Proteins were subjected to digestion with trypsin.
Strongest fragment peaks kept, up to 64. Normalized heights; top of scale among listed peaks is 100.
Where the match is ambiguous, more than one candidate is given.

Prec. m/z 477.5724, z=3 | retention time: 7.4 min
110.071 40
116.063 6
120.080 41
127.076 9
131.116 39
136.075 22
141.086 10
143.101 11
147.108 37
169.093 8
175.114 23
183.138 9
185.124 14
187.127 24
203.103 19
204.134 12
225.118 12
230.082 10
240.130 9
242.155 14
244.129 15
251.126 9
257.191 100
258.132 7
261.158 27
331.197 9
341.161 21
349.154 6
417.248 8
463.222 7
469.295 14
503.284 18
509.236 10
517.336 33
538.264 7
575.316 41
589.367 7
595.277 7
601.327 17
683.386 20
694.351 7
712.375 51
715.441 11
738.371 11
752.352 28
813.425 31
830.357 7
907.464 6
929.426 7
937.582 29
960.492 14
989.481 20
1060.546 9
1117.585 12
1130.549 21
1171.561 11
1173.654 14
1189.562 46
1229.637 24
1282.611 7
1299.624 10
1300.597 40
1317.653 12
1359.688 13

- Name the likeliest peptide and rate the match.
  LQGGDFTHGTGVGGK
Est. probability: 99%

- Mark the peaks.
  712.375 y8; 1189.562 y13; 120.080 imm F; 575.316 y7; 110.071 imm H; 1300.597 y14-17; 813.425 y9; 261.158 y3; 244.129 y3-17; 960.492 y10; 204.134 y2; 1171.561 y13-18; 417.248 y5; 538.264 y11^2+

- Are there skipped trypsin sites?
  None present.